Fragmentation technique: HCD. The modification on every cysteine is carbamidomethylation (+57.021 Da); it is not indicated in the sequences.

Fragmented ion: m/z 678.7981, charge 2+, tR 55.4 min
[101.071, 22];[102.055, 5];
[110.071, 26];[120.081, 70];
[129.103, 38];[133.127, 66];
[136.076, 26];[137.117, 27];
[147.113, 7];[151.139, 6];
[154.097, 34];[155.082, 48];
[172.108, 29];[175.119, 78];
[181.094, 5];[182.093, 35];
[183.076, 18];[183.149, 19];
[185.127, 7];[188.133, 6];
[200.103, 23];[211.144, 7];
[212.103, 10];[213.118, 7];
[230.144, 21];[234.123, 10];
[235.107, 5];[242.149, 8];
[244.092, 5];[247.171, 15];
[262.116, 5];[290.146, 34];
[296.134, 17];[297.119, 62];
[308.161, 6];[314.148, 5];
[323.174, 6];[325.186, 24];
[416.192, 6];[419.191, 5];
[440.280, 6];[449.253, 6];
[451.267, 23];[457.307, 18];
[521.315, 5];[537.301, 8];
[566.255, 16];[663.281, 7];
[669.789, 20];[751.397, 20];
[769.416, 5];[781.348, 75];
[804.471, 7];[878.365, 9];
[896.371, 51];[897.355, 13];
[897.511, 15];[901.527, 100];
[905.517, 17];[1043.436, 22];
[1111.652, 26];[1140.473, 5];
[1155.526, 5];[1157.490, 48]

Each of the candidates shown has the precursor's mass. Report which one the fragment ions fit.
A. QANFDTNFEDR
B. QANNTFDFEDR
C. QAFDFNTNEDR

It is A, QANFDTNFEDR. Matches among the b and y ions: 10 for A, 8 for B and 5 for C.

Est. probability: 0.99
Peak annotations: a1 101.071; E immonium 102.055; F immonium 120.081; a2 172.108; y1 175.119; b2-H2O 182.093; b2-NH3 183.076; b2 200.103; y2 290.146; b3-H2O 296.134; b3-NH3 297.119; b3 314.148; y3 419.191; y4 566.255; y5-NH3 663.281; precursor-H2O²⁺ 669.789; y6 781.348; y7-H2O 878.365; y7 896.371; y8 1043.436; y9-NH3 1140.473; y9 1157.490